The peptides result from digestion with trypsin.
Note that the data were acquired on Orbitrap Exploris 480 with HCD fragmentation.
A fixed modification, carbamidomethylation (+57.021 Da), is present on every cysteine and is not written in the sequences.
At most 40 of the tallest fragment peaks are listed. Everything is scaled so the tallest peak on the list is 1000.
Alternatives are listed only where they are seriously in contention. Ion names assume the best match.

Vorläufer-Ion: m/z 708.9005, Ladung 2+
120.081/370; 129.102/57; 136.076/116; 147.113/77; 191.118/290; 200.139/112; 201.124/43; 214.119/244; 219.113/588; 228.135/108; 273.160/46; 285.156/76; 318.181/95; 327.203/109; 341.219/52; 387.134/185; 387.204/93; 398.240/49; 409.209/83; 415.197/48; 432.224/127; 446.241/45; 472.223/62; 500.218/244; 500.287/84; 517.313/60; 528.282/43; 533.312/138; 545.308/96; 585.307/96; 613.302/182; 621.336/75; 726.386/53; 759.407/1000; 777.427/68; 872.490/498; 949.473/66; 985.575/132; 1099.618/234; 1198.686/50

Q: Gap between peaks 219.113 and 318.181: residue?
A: The difference is 99.068, which corresponds to valine (V), residue mass 99.068.

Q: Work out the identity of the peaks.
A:
147.113	y1
533.312	y4
759.407	y6
872.490	y7
985.575	y8
1099.618	y9
1198.686	y10
219.113	b2
318.181	b3
432.224	b4
545.308	b5
129.102	y1-H2O
415.197	b4-NH3
528.282	b5-NH3
191.118	a2
517.313	a5
200.139	internal-NI-CO
214.119	internal-VN
228.135	internal-NI
285.156	internal-AVN
327.203	internal-VNI
341.219	internal-NIL
387.134	internal-PEC
387.204	internal-CIL
398.240	internal-AVNI
500.218	internal-LPEC
613.302	internal-PECIL
120.081	imm F

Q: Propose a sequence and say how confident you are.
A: FAVNILPECILK
Confidence: 0.99

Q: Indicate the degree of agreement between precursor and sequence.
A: Using the theoretical m/z of 708.8996, one obtains an error of +1.3 ppm.

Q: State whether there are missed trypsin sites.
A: Count: 0.

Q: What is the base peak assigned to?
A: The ion y6 accounts for m/z 759.407: the last 6 residues (PECILK), charge 1+.

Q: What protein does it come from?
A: Beta-ketoacyl-[acyl-carrier-protein] synthase III (fabH, A0A857DMB1), residues 220 to 231.